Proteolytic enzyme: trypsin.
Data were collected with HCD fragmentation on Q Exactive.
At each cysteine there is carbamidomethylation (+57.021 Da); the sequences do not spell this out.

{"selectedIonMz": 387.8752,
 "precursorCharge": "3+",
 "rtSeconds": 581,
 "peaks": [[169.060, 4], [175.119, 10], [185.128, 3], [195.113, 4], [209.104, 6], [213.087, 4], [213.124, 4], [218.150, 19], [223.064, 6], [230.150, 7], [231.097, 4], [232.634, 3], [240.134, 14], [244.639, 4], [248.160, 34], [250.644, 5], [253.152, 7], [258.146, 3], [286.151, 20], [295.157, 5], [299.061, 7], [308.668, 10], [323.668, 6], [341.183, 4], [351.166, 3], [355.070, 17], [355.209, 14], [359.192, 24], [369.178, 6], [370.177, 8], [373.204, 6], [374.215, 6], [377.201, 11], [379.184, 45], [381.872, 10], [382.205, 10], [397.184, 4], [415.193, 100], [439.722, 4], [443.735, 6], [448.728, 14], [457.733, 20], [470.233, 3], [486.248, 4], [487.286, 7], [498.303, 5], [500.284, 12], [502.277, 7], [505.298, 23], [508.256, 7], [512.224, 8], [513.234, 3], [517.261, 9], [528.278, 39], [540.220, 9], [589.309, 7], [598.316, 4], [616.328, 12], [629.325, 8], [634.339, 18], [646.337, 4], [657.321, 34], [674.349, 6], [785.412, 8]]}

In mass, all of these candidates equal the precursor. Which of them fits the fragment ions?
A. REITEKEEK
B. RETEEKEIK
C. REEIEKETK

C (REEIEKETK). Matched b and y ions stand at 6 for A, 2 for B and 13 for C.

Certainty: 0.99
Assignments: 213.087 [int. ET-H2O] | 230.150 [y2-H2O] | 231.097 [int. ET] | 240.134 [int. EK-H2O] | 244.639 [y4-NH3++] | 248.160 [y2] | 253.152 [y4++] | 258.146 [int. EK] | 286.151 [b2] | 308.668 [y5-H2O++] | 359.192 [y3-H2O] | 374.215 [y6++] | 377.201 [y3] | 381.872 [precursor-H2O+++] | 382.205 [precursor-H2O+++ iso1] | 397.184 [b3-H2O] | 415.193 [b3] | 448.728 [b7-H2O++] | 457.733 [b7++] | 487.286 [y4-H2O] | 500.284 [a4] | 505.298 [y4] | 508.256 [b8++] | 528.278 [b4] | 616.328 [y5-H2O] | 629.325 [a5] | 634.339 [y5] | 657.321 [b5] | 785.412 [b6]